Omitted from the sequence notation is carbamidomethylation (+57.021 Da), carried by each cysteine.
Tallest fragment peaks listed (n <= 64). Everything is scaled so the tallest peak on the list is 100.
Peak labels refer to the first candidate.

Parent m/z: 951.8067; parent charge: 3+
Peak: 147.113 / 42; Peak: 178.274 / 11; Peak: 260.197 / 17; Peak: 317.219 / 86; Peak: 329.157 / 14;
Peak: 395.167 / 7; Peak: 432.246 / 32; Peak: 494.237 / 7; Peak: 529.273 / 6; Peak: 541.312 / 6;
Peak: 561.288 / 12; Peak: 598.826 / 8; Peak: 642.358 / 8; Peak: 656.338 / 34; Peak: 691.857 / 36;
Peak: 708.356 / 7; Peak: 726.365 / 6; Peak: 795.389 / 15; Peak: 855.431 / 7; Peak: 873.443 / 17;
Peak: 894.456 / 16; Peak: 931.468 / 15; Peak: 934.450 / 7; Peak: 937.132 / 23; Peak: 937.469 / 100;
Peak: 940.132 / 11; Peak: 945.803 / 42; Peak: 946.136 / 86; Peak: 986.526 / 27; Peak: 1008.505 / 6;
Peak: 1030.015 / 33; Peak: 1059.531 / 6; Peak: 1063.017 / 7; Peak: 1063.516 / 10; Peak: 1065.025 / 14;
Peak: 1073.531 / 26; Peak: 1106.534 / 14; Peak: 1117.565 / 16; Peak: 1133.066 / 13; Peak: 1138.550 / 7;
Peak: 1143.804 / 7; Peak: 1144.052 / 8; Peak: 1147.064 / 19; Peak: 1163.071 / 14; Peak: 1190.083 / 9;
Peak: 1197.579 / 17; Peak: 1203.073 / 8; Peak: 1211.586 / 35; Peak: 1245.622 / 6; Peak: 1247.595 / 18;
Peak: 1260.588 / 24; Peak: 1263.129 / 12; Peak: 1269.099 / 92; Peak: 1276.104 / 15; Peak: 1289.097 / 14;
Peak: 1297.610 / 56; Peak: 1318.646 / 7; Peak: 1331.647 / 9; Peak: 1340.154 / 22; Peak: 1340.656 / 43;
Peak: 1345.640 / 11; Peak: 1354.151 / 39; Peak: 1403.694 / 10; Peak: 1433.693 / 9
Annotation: none made
Proposed peptide: no confident match
Precursor neutral mass: 2852.398 Da

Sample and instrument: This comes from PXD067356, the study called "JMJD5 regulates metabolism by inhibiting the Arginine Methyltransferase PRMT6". Species listed for the study: Homo sapiens and Mus musculus. Sample details: genotype: JMJD5 wild type. The digestion used trypsin. Tandem mass spectra were obtained on Orbitrap Fusion Lumos by means of HCD fragmentation.